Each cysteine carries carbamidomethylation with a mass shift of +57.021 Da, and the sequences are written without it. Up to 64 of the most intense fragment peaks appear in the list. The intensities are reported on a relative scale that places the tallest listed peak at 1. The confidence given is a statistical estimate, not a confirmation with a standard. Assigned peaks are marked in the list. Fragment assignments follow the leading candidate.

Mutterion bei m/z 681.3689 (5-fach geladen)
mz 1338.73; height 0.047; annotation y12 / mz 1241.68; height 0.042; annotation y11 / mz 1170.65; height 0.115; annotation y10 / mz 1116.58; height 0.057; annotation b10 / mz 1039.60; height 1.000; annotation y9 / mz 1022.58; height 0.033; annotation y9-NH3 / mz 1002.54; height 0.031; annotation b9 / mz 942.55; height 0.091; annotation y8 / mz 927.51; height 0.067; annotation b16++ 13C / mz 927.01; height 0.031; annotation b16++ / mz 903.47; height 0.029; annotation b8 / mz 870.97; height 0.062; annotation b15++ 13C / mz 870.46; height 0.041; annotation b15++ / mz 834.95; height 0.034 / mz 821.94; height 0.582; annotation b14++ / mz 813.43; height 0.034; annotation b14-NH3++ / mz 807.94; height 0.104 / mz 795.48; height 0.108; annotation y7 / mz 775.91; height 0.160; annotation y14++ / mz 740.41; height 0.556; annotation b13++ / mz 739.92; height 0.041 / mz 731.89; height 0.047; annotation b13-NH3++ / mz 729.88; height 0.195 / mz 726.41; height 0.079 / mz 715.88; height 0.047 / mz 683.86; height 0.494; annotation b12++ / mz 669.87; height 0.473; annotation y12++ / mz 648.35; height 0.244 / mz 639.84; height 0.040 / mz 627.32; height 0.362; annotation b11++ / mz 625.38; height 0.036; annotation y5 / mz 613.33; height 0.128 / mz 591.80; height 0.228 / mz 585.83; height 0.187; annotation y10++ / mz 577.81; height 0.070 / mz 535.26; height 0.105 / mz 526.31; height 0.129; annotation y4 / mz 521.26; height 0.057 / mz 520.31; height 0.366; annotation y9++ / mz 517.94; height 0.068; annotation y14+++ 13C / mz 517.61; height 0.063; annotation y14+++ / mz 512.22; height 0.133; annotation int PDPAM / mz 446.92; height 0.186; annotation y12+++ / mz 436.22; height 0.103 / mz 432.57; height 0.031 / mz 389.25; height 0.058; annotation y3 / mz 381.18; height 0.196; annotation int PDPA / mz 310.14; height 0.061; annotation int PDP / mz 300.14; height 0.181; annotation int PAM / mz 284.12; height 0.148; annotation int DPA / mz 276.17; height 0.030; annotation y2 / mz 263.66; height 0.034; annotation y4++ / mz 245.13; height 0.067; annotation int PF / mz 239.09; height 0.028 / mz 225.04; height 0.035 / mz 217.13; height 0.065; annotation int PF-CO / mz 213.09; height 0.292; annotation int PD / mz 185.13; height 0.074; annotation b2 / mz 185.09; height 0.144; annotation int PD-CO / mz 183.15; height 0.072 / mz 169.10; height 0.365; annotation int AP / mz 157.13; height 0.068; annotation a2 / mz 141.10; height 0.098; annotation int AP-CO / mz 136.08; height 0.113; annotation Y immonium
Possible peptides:
1) LAPEHNQIVNHLIYPIPDPAMPFLGVHLTR, 0.99
PTMs: none | Theoretical neutral mass: 3401.8071 Da | Error: +0.3 ppm | Intensity explained: 82% | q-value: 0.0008 | Protein match: L-2-hydroxyglutarate dehydrogenase (lhgD, P37339) | Residues: 229-258 | Taxon: Escherichia coli | Stretches of unproven order: L1-A2, P3-I8, P17-D18, L24-G25, T29-R30

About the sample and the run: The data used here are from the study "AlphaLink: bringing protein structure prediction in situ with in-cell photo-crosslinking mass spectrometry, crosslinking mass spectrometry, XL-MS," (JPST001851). The sample was obtained from Escherichia coli. Escherichia coli K12 cells were grown with the photo-reactive amino acid photo-leucine and UV crosslinked in vivo; the membrane fraction was digested and crosslinked peptides enriched by strong cation exchange and size-exclusion chromatography. The crosslinks serve as distance restraints for AlphaLink, a modified AlphaFold2 that integrates experimental contacts into structure prediction. Sample details: run type: fraction series; strain: K12; material: cells; treatment: photo-leucine labelling and in-cell UV crosslinking; dose: 0.75 mM photo-leucine; time: 22 h growth; medium: M9 minimal medium with 0.2% glucose; extract: membrane fraction, crosslinked peptides enriched by SCX and SEC; fraction: SCX20_SEC6. The digestion used trypsin. Acquisition was done on Orbitrap Fusion Lumos.